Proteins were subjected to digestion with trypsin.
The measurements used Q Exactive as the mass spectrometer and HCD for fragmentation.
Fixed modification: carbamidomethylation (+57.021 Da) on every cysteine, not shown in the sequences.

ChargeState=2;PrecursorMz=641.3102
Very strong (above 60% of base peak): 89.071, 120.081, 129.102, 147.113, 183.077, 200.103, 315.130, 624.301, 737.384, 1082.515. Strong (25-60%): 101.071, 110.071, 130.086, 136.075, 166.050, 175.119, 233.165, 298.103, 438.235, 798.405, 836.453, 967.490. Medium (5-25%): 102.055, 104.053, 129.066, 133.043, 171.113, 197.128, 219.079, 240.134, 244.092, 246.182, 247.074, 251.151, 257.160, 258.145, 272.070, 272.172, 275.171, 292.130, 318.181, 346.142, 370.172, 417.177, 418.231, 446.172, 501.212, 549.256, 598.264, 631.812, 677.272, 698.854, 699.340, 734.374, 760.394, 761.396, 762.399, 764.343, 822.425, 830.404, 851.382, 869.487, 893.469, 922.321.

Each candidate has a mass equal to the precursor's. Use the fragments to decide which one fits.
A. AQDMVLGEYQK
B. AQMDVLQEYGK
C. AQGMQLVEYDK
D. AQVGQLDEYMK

Option A.

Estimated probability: 99%
Fragment annotation: 315.130 = b3, 200.103 = b2, 129.102 = y1-H2O, 737.384 = y6, 624.301 = y5, 1082.515 = y9, 183.077 = b2-NH3, 147.113 = y1, 836.453 = y7, 136.075 = Imm-Y, 438.235 = y3, 130.086 = y1-NH3, 101.071 = Imm-Q, 967.490 = y8, 298.103 = b3-NH3, 275.171 = y2, 247.074 = int. DM, 102.055 = Imm-E, 258.145 = y2-NH3, 292.130 = int. YQ, 346.142 = int. DMV, 244.092 = int. QD, 104.053 = Imm-M, 171.113 = int. LG, 446.172 = b4, 257.160 = y2-H2O, 219.079 = int. DM-CO